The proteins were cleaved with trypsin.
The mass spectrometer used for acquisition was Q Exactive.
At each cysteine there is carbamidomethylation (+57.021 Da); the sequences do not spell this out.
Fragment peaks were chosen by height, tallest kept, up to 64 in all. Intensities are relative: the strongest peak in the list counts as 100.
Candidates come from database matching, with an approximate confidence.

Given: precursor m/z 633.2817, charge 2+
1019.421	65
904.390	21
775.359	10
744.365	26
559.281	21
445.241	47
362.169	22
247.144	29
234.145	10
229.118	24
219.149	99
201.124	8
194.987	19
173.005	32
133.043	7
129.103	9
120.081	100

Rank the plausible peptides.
{"VFDCGQNPNSK": 0.99}

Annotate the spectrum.
ion	m/z
imm(F)	120.081
y1-H2O	129.103
imm(C(cam))	133.043
a2	219.149
y2	234.145
b2	247.144
b3	362.169
y4	445.241
y5	559.281
y7	744.365
y8	904.390
y9	1019.421

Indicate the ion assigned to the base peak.
The m/z 120.081 peak is imm(F), meaning the immonium ion of phenylalanine.

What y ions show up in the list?
y2, y4, y5, y7, y8 and y9.

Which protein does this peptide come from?
ATP synthase gamma chain, chloroplastic (THAPSDRAFT_40156, B8C0W4, Thalassiosira pseudonana), residues 190 to 200.

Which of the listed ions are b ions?
b2 and b3.